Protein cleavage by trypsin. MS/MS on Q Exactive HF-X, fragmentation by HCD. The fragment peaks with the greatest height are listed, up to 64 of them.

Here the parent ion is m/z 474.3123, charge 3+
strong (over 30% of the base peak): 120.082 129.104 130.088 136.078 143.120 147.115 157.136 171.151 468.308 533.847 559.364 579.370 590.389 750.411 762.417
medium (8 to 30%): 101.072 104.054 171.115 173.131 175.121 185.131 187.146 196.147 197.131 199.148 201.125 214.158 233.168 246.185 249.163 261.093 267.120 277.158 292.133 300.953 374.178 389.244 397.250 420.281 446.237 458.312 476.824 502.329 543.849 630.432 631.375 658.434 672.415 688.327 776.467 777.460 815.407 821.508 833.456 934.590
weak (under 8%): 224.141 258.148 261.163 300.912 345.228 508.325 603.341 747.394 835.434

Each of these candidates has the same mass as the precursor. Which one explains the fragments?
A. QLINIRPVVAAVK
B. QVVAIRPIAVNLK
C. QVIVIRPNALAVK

A.

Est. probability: 99%
Annotated peaks: 101.072 (a1), 129.104 (y1-H2O), 130.088 (y1-NH3), 147.115 (y1), 214.158 (a2), 224.141 (b2-H2O), 246.185 (y2), 420.281 (y8++), 468.308 (precursor-H2O+++), 476.824 (y9++), 508.325 (b9-H2O++), 533.847 (y10++), 543.849 (b10-H2O++), 579.370 (b11-H2O++), 590.389 (y11++), 934.590 (b8)